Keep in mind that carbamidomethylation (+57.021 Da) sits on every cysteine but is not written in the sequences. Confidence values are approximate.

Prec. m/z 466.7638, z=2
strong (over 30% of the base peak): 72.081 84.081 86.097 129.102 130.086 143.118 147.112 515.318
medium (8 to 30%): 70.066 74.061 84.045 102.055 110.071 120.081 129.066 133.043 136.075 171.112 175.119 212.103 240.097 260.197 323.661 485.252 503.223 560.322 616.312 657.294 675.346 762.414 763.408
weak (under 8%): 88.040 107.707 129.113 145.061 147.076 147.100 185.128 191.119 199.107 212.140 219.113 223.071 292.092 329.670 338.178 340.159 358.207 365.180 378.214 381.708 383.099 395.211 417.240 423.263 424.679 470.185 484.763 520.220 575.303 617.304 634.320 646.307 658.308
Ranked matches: {"AVTTHYLK": "99%"}
Modified residues: none
Monoisotopic mass: 931.5127 Da
Bonds covered: 5 of 7
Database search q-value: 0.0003
From protein: 26S proteasome non-ATPase regulatory subunit 2 (A0A7M7G7S1)
Fragment assignments:
- 129.102: y1-H2O
- 143.118: a2
- 147.112: y1
- 84.081: imm. K-NH3
- 86.097: imm. L/I
- 72.081: imm. V
- 130.086: y1-NH3
- 171.112: b2
- 136.075: imm. Y
- 762.414: y6
- 110.071: imm. H
- 260.197: y2
- 503.223: int TTHY
- 74.061: imm. T
- 560.322: y4
- 381.708: y6²⁺
- 340.159: int TTH
- 423.263: y3

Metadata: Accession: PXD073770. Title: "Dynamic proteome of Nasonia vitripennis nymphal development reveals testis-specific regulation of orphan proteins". Source species: Nasonia vitripennis. The proteins had been digested by trypsin. MS used: Q Exactive HF.